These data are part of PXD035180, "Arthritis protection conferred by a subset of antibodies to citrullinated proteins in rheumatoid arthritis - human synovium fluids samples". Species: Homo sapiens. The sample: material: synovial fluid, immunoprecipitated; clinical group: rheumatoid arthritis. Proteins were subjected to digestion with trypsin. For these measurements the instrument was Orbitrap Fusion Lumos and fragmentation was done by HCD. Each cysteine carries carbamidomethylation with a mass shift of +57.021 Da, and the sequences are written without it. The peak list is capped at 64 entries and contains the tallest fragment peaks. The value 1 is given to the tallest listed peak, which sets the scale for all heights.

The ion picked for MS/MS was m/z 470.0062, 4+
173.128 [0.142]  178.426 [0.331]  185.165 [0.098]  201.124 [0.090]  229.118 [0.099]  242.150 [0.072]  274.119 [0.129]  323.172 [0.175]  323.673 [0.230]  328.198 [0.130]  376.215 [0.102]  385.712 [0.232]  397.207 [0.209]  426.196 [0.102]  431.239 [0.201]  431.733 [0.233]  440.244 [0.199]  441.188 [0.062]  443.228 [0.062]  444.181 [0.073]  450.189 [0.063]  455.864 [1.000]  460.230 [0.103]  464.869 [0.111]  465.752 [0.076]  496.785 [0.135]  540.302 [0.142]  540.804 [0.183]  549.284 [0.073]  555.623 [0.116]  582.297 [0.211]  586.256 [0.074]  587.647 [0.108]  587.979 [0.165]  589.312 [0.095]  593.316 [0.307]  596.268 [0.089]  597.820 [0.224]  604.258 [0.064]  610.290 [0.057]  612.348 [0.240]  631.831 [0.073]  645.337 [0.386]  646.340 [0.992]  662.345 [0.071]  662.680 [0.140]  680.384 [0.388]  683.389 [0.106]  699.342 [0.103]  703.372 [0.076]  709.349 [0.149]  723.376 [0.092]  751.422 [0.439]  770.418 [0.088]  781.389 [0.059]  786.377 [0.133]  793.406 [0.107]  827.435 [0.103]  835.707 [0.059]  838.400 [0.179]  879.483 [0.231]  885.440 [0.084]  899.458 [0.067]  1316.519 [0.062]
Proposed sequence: VLRENADSLQASLRPHA
Confidence in the match: firm
Modified residues: none
Elemental formula: C79H133N27O26
Monoisotopic mass: 1875.9915 Da
Intensity explained: 34%
Bond coverage: 9 of 16
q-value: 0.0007
Cleavage: one end was not made by the enzyme
Order taken from the database: R3-N5, S12-A17
Identified fragments:
- y(6), 680.384
- y(7), 751.422
- y(7)^2, 376.215
- y(8), 879.483
- y(8)^2, 440.244
- y(9)^2, 496.785
- y(10)^2, 540.302
- y(11)^2, 597.820
- y(15)^3, 555.623
- y(16)^3, 593.316
- b(5), 612.348
- b(6), 683.389
- b(8), 885.440
- b(8)^2, 443.228
- y(8)-H2O^2, 431.239
- y(8)-NH3^2, 431.733
- b(7)-NH3, 781.389
- a(2), 185.165
- p-NH3^4, 465.752
- y(10)^2 iso1, 540.804